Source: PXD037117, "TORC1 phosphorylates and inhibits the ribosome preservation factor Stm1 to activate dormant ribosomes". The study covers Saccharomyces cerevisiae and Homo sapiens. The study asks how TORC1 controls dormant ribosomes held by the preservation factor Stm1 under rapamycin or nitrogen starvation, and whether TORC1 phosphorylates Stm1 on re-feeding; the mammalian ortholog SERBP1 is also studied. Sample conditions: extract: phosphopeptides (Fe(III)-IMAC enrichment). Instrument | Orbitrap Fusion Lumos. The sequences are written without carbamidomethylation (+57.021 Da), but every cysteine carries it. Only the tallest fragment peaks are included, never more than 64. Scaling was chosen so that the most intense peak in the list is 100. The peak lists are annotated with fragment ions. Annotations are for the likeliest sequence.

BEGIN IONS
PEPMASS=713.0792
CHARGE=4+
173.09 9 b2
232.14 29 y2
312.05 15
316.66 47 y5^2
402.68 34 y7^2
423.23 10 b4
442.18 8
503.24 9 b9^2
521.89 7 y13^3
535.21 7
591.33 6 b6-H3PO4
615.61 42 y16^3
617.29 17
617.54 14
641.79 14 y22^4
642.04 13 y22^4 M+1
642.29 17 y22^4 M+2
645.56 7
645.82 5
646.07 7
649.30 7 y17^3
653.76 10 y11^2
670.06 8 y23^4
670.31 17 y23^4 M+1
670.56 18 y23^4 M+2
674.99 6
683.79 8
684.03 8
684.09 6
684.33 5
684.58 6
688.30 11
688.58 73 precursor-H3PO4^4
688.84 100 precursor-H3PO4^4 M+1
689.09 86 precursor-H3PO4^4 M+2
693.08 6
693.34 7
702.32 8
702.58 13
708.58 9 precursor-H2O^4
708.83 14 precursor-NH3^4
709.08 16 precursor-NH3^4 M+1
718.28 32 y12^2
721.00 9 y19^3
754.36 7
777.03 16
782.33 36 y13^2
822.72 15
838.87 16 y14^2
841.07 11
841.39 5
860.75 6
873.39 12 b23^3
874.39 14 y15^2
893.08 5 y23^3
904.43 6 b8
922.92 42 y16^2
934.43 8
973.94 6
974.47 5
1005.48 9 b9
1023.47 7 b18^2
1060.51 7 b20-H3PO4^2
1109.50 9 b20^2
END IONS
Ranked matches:
* TALHS[Phospho]VSKTPAIKEEEEDGDERDGR (0.55)
* TALHSVS[Phospho]KTPAIKEEEEDGDERDGR (0.35)
* TALHSVSKT[Phospho]PAIKEEEEDGDERDGR (0.05)
The doubt is over which residue is modified.